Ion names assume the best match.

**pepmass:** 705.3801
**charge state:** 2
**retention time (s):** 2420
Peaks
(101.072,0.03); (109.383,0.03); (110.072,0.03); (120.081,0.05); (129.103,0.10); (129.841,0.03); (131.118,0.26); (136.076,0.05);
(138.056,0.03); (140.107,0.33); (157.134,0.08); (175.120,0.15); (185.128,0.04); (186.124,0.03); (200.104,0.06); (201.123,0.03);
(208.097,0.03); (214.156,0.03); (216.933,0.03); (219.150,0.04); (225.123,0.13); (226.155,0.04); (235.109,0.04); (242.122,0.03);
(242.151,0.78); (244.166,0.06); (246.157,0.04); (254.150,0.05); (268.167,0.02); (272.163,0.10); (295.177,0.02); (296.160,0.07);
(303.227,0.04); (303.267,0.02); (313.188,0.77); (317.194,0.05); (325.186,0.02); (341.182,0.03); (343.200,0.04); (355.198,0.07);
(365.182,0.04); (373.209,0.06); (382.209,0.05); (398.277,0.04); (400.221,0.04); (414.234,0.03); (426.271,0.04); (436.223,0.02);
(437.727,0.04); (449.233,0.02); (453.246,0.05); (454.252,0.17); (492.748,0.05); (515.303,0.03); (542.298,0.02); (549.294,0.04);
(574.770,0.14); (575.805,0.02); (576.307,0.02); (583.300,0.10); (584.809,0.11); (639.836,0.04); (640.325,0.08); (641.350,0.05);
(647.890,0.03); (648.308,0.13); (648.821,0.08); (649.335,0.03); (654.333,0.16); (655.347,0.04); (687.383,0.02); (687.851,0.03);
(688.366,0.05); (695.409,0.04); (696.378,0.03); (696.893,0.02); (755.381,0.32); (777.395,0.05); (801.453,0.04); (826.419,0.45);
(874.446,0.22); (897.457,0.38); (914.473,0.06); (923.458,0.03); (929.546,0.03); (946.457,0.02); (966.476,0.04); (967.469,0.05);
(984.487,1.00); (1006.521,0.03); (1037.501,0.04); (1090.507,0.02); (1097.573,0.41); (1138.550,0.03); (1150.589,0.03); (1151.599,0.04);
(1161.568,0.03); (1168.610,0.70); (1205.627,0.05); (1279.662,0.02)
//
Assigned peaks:
ion	m/z
immonium Q	101.07
immonium H	110.07
internal AL-CO	157.13
y1	175.12
internal AL	185.13
internal QA	200.10
internal LS	201.12
a2	214.16
b2-NH3	225.12
b2	242.15
y2	246.16
internal ALS-H2O	254.15
internal ALS	272.16
b3-H2O	295.18
b3-NH3	296.16
b3	313.19
y3	317.19
internal ALSA	343.20
a4	398.28
internal QALS	400.22
b4	426.27
y9 2+	449.23
y4	454.25
y10 2+	492.75
y11 2+	549.29
y12-H2O 2+	575.81
y12-H2O 2+ isotope	576.31
y5	583.30
y12 2+	584.81
y13-H2O 2+	639.84
y13-NH3 2+	640.33
y6	654.33
p-H2O 2+	696.38
y7	755.38
y8	826.42
y9	897.46
y10-H2O	966.48
y10-NH3	967.47
y10	984.49
y11	1097.57
y12	1168.61
Match: LQALSAATAEHAAR (confidence 99%)
Modifications: none
Formula: C59H100N20O20
Calculated monoisotopic mass: 1408.7423 Da
Error: +2.4 ppm
Explained intensity: 68%
Protein match: Ras association domain-containing protein 7 (RASSF7, Q02833)
Location: 193-206
Order taken from the database: L1-Q2

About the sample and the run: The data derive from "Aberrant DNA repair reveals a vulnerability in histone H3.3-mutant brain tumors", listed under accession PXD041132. The material is from Homo sapiens. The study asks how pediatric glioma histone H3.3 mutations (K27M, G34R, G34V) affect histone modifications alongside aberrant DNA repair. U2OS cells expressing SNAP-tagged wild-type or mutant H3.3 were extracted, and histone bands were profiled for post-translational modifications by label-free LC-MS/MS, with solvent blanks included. Experimental condition: strain: U2OS; material: cells (histone gel bands from total extract). Enzymatic digestion was performed using trypsin. Fragmentation was carried out by HCD, with Q Exactive HF as the instrument.